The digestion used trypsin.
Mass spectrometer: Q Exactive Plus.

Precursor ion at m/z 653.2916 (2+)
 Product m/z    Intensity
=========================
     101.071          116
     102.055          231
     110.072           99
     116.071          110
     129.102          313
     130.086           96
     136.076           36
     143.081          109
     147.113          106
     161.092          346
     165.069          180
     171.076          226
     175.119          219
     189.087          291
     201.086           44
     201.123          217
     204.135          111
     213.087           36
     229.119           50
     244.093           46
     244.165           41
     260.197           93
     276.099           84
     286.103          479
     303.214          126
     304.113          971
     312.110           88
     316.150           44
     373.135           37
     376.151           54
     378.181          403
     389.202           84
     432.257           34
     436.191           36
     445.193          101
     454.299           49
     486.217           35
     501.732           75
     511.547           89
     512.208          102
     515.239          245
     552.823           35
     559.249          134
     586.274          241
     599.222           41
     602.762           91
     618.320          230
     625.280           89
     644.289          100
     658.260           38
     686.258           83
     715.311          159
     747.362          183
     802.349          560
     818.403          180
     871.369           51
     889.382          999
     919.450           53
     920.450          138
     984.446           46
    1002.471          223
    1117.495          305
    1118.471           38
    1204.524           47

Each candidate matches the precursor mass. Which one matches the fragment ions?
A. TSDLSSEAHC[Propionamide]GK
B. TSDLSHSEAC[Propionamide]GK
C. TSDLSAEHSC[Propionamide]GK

Answer: A

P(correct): 90%
Ions assigned: 102.055 imm. E; 110.072 imm. H; 129.102 y1-18; 130.086 y1-17; 147.113 y1; 161.092 a2; 171.076 b2-18; 189.087 b2; 201.086 int. EA; 201.123 int. LS; 204.135 y2; 229.119 int. DL; 286.103 b3-18; 304.113 b3; 312.110 int. HC[Propionamide]; 316.150 int. SDL; 378.181 y3; 436.191 y8-18(2+); 445.193 y8(2+); 486.217 b5-18; 501.732 y9(2+); 515.239 y4; 559.249 y10(2+); 586.274 y5; 602.762 y11(2+); 644.289 parent-18(2+); 715.311 y6; 802.349 y7; 871.369 y8-18; 889.382 y8; 984.446 y9-18; 1002.471 y9; 1117.495 y10; 1204.524 y11